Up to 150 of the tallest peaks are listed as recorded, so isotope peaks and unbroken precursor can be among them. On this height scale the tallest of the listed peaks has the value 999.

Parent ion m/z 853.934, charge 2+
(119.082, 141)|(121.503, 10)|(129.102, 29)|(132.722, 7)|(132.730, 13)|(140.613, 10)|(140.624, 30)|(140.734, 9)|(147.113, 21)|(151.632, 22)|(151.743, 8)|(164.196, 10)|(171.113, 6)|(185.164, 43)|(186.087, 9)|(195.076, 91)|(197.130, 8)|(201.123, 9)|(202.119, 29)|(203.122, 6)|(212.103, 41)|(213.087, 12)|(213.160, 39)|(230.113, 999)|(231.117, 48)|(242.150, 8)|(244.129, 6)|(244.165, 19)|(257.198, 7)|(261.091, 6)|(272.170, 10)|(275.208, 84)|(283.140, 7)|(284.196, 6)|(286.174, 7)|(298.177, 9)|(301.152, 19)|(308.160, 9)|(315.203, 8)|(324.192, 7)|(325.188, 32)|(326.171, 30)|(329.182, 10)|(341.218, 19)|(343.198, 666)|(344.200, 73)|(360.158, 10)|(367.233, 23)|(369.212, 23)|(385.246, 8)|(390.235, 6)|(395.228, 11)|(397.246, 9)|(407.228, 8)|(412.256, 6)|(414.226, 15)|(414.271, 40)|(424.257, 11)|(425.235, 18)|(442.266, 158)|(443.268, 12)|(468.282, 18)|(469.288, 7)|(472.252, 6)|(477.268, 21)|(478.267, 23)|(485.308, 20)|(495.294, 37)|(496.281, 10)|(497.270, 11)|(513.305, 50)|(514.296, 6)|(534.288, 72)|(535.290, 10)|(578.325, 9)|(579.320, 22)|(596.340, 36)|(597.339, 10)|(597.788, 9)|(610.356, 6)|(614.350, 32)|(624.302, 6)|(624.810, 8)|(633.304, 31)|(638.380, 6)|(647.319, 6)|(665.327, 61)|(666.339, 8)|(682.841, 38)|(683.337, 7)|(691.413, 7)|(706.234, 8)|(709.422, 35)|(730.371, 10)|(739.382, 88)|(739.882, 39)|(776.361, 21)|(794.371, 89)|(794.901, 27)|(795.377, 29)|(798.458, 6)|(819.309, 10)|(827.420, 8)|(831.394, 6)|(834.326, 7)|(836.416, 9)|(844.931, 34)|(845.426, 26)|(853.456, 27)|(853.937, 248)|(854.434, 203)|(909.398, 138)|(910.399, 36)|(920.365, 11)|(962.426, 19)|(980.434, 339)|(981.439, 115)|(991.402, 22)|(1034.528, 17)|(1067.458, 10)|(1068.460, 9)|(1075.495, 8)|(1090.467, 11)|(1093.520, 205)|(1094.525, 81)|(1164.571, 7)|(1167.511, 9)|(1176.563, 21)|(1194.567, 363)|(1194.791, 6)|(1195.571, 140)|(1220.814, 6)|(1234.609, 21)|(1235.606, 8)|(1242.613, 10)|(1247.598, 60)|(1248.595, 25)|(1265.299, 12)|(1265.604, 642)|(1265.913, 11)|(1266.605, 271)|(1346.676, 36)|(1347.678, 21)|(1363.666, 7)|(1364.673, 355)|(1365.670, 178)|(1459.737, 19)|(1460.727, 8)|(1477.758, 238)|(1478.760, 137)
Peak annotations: 147.113 is y1 +K | 275.208 is y2 +K | 390.235 is y3 +D | 477.268 is y4 +S | 534.288 is y5 +G | 665.327 is y6 +M | 794.371 is y7 +E | 909.398 is y8 +D | 980.434 is y9 +A | 1093.520 is y10 +L | 1194.567 is y11 +T | 597.788 is y11++ | 1265.604 is y12 +A | 633.304 is y12++ | 1364.673 is y13 +V | 682.841 is y13++ | 1477.758 is y14 +L | 739.382 is y14++ | 230.113 is b2 +TQ | 343.198 is b3 +L | 442.266 is b4 +V | 513.305 is b5 +A | 614.350 is b6 +T | 129.102 is y1-H2O | 257.198 is y2-H2O | 647.319 is y6-H2O | 776.361 is y7-H2O | 962.426 is y9-H2O | 1176.563 is y11-H2O | 1247.598 is y12-H2O | 624.302 is y12-H2O++ | 1459.737 is y14-H2O | 730.371 is y14-H2O++ | 794.901 is y15-NH3++ | 212.103 is b2-H2O | 213.087 is b2-NH3 | 325.188 is b3-H2O | 326.171 is b3-NH3 | 424.257 is b4-H2O | 425.235 is b4-NH3 | 495.294 is b5-H2O | 496.281 is b5-NH3 | 596.340 is b6-H2O | 709.422 is b7-H2O | 202.119 is a2 | 315.203 is a3 | 414.271 is a4 | 485.308 is a5 | 844.931 is prec-H2O++ | 853.937 is prec++ | 171.113 is int. VA | 185.164 is int. LV-CO | 213.160 is int. LV | 242.150 is int. QL | 244.129 is int. DK | 261.091 is int. EM | 284.196 is int. LVA | 286.174 is int. ATL | 341.218 is int. QLV | 385.246 is int. LVAT | 412.256 is int. QLVA | 203.122 is a2 M+1 | 344.200 is b3 M+1 | 443.268 is b4 M+1 | 535.290 is y5 M+1 | 597.339 is b6-H2O M+1 | 624.810 is y12-H2O++ M+1 | 683.337 is y13++ M+1 | 739.882 is y14++ M+1 | 795.377 is y7 M+1 | 845.426 is prec-H2O++ M+1 | 854.434 is prec++ M+1 | 910.399 is y8 M+1 | 981.439 is y9 M+1 | 1094.525 is y10 M+1 | 1195.571 is y11 M+1 | 1248.595 is y12-H2O M+1 | 1266.605 is y12 M+1 | 1365.670 is y13 M+1 | 1478.760 is y14 M+1
Rank 1: TQLVATLADEMGSDKK - 0.99
Modifications: none
Elemental formula: C71H123N19O27S
Explained intensity: 87%
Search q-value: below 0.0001
Probably mixed in: VMELAESQALYAEPR [z=2] - 231.117 is b2 | 272.170 is y2 | 360.158 is b3 | 472.252 is y4 | 1034.528 is y9 | 1234.609 is y11 | 1235.606 is b11

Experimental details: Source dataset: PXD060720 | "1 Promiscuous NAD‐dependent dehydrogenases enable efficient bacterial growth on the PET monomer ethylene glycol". Origin (species): Paracoccus denitrificans SD1. Recorded for this sample: material: cells. Peptides were produced with trypsin as the protease. These are HCD spectra acquired on Orbitrap Exploris 480.